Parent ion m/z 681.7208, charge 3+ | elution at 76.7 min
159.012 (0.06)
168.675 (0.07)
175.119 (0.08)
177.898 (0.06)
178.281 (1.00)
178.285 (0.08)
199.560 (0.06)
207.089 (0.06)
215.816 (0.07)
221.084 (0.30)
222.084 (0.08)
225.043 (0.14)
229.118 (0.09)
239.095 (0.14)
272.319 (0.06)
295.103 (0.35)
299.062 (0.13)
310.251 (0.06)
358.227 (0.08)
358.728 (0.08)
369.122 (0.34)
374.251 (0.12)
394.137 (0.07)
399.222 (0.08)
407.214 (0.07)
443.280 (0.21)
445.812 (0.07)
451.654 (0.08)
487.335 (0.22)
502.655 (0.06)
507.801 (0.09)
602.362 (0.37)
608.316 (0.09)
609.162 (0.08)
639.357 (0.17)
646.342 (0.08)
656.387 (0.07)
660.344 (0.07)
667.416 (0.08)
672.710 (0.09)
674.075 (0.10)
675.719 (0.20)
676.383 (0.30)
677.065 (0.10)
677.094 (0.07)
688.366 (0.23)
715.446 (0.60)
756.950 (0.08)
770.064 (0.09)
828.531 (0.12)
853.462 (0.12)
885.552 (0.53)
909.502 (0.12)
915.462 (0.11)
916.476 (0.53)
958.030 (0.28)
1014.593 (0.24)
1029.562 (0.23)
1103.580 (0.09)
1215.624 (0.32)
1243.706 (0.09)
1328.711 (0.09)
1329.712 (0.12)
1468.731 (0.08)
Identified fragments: y6 at 715.446, y8 at 885.552, b8 at 916.476, y5 at 602.362, b11 at 1215.624, y17^2+ at 958.030, y9 at 1014.593, b6 at 688.366, b9 at 1029.562, y4 at 487.335, y8^2+ at 443.280, parent-H2O^3+ at 675.719, y7 at 828.531, b12 iso1 at 1329.712, y3 at 374.251, y16^2+ at 909.502, b11^2+ at 608.316, y9^2+ at 507.801, b12 at 1328.711, int. ID at 229.118, int. GIID at 399.222, y6^2+ at 358.227, y1 at 175.119
Candidates: {"KPIDAYLDIEGIIDIAKR": "very strong, 99%"}
Formula: C93H155N23O28; Calculated monoisotopic mass: 2042.1412 Da; Precursor error: -0.3 ppm; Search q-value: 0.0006; Protein match: Pyruvate carboxylase (pyc, Q9KWU4); Position in protein: 60-77; Organism: Bacillus subtilis; Precursor neutral mass: 2042.141 Da; Order not fixed by the main ion series: I3-Y6, L7-D8, A16-K17

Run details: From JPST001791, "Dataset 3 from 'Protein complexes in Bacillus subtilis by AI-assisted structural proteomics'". Derived from Bacillus subtilis subsp. subtilis str. 168. Digest: trypsin. The peptides were measured on Orbitrap Fusion Lumos.